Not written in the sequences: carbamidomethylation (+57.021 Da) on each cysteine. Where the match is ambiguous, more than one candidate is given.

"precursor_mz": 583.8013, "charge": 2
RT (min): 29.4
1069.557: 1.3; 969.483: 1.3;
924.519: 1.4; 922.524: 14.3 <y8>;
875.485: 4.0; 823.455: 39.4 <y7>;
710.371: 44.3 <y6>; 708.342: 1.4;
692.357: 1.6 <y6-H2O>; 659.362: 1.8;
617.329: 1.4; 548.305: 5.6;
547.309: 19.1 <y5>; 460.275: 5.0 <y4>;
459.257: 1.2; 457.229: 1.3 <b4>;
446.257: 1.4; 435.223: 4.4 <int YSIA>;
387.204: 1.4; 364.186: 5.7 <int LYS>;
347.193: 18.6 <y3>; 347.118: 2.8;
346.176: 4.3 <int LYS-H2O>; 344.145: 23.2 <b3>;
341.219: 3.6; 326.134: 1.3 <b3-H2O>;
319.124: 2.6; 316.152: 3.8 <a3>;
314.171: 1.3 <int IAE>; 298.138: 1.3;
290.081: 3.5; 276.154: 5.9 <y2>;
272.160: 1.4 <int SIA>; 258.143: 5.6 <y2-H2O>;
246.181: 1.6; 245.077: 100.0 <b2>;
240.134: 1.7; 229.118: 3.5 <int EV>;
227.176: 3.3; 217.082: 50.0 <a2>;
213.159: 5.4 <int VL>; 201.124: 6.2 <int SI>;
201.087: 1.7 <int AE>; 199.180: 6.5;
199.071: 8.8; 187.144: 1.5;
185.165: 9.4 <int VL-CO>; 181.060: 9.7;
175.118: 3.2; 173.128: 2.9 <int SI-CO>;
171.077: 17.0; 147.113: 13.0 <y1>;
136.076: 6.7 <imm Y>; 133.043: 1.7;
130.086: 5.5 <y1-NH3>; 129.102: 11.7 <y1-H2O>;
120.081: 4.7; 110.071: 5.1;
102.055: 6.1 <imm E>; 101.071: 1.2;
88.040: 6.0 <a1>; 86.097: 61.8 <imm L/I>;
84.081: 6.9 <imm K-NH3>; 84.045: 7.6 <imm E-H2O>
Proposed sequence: DEVLYSIAEK
Match probability: 0.99
Modifications: none
Formula: C52H83N11O19
Theoretical neutral mass: 1165.5867 Da
Mass error: +1.2 ppm
Explained intensity: 83%
Cleavages seen: 8 of 9
Protein match: Thioredoxin-like protein 4A (TXNL4A, P83876)
Position in protein: 42-51
Species: Homo sapiens
Order not fixed by the main ion series: D1-E2

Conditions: Organism of origin: Homo sapiens. Deep proteome profiling of two hepatocellular carcinoma cell lines, Hep3B and MHCC97H, for the Chinese Human Proteome Project covering chromosomes 1, 8 and 20. Each cell line lysate was digested and separated into 24 fractions, and each was analysed in two technical replicates. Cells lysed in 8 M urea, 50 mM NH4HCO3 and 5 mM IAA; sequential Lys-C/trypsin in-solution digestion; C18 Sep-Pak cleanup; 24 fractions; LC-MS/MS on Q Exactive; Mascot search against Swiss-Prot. The sample: run type: fraction series; strain: Hep3B; material: cells; health: hepatocellular carcinoma; method: Q Exactive, data-dependent LC-MS/MS; fraction: fraction 19. The peptide ions were fragmented by HCD.